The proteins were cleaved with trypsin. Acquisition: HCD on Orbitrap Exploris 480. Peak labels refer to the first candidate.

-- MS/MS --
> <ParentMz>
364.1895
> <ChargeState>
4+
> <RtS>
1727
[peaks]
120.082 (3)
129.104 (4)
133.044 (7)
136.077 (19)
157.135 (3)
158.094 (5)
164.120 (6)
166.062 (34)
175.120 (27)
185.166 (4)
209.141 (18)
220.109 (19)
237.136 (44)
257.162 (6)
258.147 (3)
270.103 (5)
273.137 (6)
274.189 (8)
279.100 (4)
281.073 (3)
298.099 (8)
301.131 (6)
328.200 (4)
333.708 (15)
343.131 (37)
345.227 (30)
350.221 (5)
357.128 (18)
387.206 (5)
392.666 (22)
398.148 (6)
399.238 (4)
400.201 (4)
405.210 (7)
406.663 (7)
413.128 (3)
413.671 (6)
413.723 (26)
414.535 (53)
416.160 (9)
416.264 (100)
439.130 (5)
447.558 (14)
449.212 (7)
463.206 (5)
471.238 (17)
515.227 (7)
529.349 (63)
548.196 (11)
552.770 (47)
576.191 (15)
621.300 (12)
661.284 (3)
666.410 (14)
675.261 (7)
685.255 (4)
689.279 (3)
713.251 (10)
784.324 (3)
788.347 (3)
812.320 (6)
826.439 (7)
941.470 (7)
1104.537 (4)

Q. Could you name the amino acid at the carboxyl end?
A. R, arginine.

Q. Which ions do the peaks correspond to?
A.
mz,ion
175.120,y1+
274.189,y2+
345.227,y3+
416.264,y4+
529.349,y5+
666.410,y6+
333.708,y6++
826.439,y7+
413.723,y7++
941.470,y8+
471.238,y8++
1104.537,y9+
552.770,y9++
621.300,y10++
414.535,y10+++
447.558,y11+++
350.221,b3+
788.347,b6+
463.206,b7++
158.094,y1-NH3+
257.162,y2-NH3+
328.200,y3-NH3+
399.238,y4-NH3+
405.210,y7-NH3++
185.166,a2+
209.141,internal VH-CO
237.136,internal VH
270.103,internal C(+57.02)H-CO
273.137,internal HY-CO
279.100,internal YD
298.099,internal C(+57.02)H
301.131,internal HY
400.201,internal VHY
413.128,internal DC(+57.02)H
416.160,internal HYD
439.130,internal YDC(+57.02)
515.227,internal VHYD
576.191,internal HYDC(+57.02)
133.044,imm(C(cam))
136.077,imm(Y)

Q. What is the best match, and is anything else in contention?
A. IVHYDC(+57.02)HLAAVR
Match probability: 0.99
Alternative assignments: n/a

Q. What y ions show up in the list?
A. y1, y2, y3, y4, y5, y6, y7, y8, y9, y10 and y11.

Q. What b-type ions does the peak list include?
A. b3, b6 and b7.

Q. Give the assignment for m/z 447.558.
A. Ion: y11+++. m/z: 447.558. Corresponds to the last 11 residues (VHYDCHLAAVR), charge 3+.